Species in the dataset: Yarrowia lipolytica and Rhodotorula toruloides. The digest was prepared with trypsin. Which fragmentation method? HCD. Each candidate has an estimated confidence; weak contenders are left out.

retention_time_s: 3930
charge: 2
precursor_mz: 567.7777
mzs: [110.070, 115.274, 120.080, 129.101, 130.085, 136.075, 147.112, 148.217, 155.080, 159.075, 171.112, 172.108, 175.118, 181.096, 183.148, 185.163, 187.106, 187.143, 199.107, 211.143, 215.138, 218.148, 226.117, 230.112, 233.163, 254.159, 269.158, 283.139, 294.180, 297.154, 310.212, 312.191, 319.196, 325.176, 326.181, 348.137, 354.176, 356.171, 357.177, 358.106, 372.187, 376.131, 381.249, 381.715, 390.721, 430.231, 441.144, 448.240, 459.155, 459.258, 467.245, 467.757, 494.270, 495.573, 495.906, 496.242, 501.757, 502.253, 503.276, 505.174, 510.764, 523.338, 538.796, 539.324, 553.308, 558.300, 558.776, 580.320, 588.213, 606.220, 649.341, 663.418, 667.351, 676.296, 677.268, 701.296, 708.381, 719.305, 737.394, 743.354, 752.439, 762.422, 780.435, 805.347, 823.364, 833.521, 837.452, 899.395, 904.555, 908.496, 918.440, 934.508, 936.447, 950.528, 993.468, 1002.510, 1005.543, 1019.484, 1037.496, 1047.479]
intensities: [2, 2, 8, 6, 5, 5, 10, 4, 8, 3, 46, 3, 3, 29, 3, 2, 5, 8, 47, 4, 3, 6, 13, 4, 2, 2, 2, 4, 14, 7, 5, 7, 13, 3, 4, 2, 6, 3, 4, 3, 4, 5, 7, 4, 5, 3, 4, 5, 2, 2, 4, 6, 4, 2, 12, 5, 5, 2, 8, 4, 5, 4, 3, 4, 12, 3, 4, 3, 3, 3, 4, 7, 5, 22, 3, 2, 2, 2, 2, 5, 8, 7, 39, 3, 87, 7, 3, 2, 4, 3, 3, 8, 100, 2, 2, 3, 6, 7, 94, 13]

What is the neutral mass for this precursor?
1133.541 Da, found by subtracting 1.00728 from the m/z and multiplying the difference by 2.

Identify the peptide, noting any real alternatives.
PTIFC[Nethylmaleimide]ETAK
Confidence: very high

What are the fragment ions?
936.447: y7; 1037.496: y8; 823.364: y6; 199.107: b2; 171.112: a2; 181.096: b2-H2O; 676.296: y5; 294.180: b3-H2O; 319.196: y3; 147.112: y1; 187.143: TI-CO internal; 120.080: imm F; 1019.484: y8-H2O; 312.191: b3; 129.101: y1-H2O; 218.148: y2; 448.240: y4; 130.085: y1-NH3; 376.131: FC[Nethylmaleimide] internal; 558.776: parent-H2O^2; 505.174: FC[Nethylmaleimide]E internal; 441.144: C[Nethylmaleimide]ET-H2O internal; 606.220: FC[Nethylmaleimide]ET internal; 358.106: C[Nethylmaleimide]E internal; 918.440: y7-H2O; 215.138: TI internal; 430.231: y4-H2O; 805.347: y6-H2O; 459.155: C[Nethylmaleimide]ET internal; 348.137: FC[Nethylmaleimide]-CO internal; 459.258: b4; 899.395: b7-H2O

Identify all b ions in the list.
b2, b3 and b4.

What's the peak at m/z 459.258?
m/z 459.258 represents b4, namely the first 4 residues (PTIF), charge 1+.

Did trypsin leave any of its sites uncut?
There are none.